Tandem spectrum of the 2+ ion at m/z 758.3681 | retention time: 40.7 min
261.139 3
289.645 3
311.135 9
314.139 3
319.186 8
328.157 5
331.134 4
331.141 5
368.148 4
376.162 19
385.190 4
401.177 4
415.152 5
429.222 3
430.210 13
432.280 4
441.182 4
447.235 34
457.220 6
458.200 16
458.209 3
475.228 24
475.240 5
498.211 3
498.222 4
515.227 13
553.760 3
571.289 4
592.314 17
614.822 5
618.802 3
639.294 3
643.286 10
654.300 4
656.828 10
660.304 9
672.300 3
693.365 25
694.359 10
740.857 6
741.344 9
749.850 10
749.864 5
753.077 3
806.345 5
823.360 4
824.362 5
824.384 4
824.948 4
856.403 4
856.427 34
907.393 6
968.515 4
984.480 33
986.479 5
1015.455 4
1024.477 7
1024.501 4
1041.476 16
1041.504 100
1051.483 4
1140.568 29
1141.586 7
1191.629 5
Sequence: GFGNVGQYTC(cam)LTAK
How sure: high, 99%
Mods: carbamidomethylation on C10; Molecular formula: C66H102N18O21S; Monoisotopic mass: 1514.7188 Da; Precursor error: +1.9 ppm; Explained intensity: 64%; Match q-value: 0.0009; Protein: Glutamate dehydrogenase (NEF87_004432, A0ABY6HZ48); Protein positions: 218-231; Observed mass: 1514.722 Da; Termini: one end was not made by the enzyme; Stretches of unproven order: G1-N4, L11-K14
Interpreted peaks: 376.162 = b4, 432.280 = y4, 447.235 = a5, 457.220 = b5-H2O, 458.200 = b5-NH3, 475.228 = b5, 515.227 = b6-NH3, 592.314 = y5, 618.802 = y11-H2O++, 643.286 = b7-NH3, 660.304 = b7, 693.365 = y6, 749.850 = precursor-NH3++, 806.345 = b8-NH3, 823.360 = b8, 856.427 = y7, 907.393 = b9-NH3, 984.480 = y8, 1024.477 = y9-NH3, 1041.504 = y9, 1140.568 = y10

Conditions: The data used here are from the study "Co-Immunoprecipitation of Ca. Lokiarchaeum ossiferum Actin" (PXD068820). In terms of species, the sample is from Candidatus Lokiarchaeum ossiferum. Recorded for this sample: material: formaldehyde-crosslinked cell lysate; treatment: IgG beads (control); extract: immunoprecipitation, on-bead digest. The protease here was trypsin. Acquisition was done on timsTOF HT.